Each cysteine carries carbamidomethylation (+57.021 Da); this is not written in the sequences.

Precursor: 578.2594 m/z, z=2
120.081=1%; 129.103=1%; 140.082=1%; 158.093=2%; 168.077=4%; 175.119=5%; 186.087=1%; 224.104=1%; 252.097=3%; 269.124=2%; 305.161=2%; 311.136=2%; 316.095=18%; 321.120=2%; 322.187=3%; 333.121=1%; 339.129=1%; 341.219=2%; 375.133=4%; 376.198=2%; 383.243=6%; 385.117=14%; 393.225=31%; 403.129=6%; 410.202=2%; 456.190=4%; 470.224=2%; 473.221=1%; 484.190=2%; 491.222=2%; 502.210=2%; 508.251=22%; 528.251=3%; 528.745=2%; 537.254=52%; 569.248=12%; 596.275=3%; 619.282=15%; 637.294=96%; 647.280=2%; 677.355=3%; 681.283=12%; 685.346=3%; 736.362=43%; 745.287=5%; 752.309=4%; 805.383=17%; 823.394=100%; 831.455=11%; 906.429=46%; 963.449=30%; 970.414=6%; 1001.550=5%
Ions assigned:
- y1 +R, 175.119
- y2 +F, 322.187
- y3 +A, 393.225
- y4 +D, 508.251
- y5 +E, 637.294
- y6 +V, 736.362
- y7 +S, 823.394
- b2 +QG, 186.087
- b3 +M[Oxidation], 333.121
- y2-NH3, 305.161
- y3-NH3, 376.198
- y4-NH3, 491.222
- y5-H2O, 619.282
- y7-H2O, 805.383
- y8-CH4SO, 906.429
- y9-CH4SO, 963.449
- b2-H2O, 168.077
- b3-CH4SO, 269.124
- b3-NH3, 316.095
- b4-NH3, 403.129
- b7-H2O, 745.287
- a2, 158.093
- prec-H2O++, 569.248
- immonium F, 120.081
Candidate: QGM[Oxidation]SVEDAFR - 0.99
Monoisotopic mass: 1154.5026 Da | Intensity explained: 75% | Bond coverage: 8 of 9 | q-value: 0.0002

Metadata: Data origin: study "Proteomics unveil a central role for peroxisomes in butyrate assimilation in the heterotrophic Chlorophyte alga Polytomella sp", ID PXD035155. This one is from Polytomella sp. SAG 198.80. Conditions of this sample: strain: SAG 198.80; material: cells; medium: HBP medium with butyrate (1 gC/L); time: exponential growth phase. Protease: trypsin. MS/MS acquired on Q Exactive HF.